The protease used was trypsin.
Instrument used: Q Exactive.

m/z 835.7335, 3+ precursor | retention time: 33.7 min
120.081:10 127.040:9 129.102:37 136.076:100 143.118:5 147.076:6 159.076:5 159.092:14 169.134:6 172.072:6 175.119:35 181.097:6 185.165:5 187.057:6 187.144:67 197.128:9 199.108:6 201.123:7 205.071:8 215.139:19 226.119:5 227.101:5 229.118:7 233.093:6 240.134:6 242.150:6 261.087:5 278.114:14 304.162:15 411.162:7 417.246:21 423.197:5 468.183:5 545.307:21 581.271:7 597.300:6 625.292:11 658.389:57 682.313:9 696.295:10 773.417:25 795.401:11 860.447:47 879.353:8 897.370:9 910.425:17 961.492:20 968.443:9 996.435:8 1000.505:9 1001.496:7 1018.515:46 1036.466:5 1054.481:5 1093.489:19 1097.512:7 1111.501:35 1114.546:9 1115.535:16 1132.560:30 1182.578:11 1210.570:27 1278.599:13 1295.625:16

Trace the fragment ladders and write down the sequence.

In neutral form, the 3+ precursor at m/z 835.7335 has a mass of 2504.179 Da.

y series | from C-terminus | start H2O + H+ (19.018):
y1 175.119: +156.101 = R
y2 304.162: +129.043 = E
y3 417.246: +113.084 = L/I
y4 545.307: +128.061 = Q
y5 658.389: +113.082 = L/I
y6 773.417: +115.028 = D
y7 860.447: +87.030 = S
y8 961.492: +101.045 = T
y9 1018.515: +57.023 = G
y10 1132.560: +114.045 = N
y11 1295.625: +163.065 = Y
What is left from the last y ion to MH+: 1209.56 = a gap of unknown composition

For the b series, read from the N-terminus and start from a proton (1.007):
b2 215.139: +214.132 = a gap that could be L/I + T
b(n) 625.292: +410.153 = a gap of unknown composition
b(n) 682.313: +57.021 = G
b(n) 795.401: +113.088 = L/I
b(n) 910.425: +115.024 = D
b(n) 1054.481: +144.056 = a gap that could be G + S
b(n) 1111.501: +57.020 = G
b(n) 1210.570: +99.069 = V

Together the steps give [214.132 Da][410.153 Da]GLD[144.056 Da]GVYNGTSDLQLER, with each open stretch written as its mass. Any L could be I.

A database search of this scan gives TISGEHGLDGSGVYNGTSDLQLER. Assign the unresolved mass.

TI accounts for the 214.132 gap (calc. 214.132).
SGEH accounts for the 410.153 gap (calc. 410.155).
GS accounts for the 144.056 gap (calc. 144.053).
The whole peptide comes to 2504.178 Da, against 2504.179 measured.

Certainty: confident
Matched peaks: 136.076: immonium Y, 159.076: internal-GT, 172.072: internal-NG, 175.119: y1, 187.144: a2, 197.128: b2-H2O, 201.123: internal-IS, 215.139: b2, 229.118: internal-LD, 242.150: internal-LQ, 278.114: internal-YN, 304.162: y2, 411.162: internal-SGEH, 417.246: y3, 423.197: internal-HGLD, 545.307: y4, 597.300: a6, 625.292: b6, 658.389: y5, 682.313: b7, 773.417: y6, 795.401: b8, 860.447: y7, 910.425: b9, 961.492: y8, 1000.505: y9-H2O, 1001.496: y9-NH3, 1018.515: y9, 1036.466: b11-H2O, 1054.481: b11, 1093.489: b12-H2O, 1111.501: b12, 1114.546: y10-H2O, 1115.535: y10-NH3, 1132.560: y10, 1182.578: a13, 1210.570: b13, 1278.599: y11-NH3, 1295.625: y11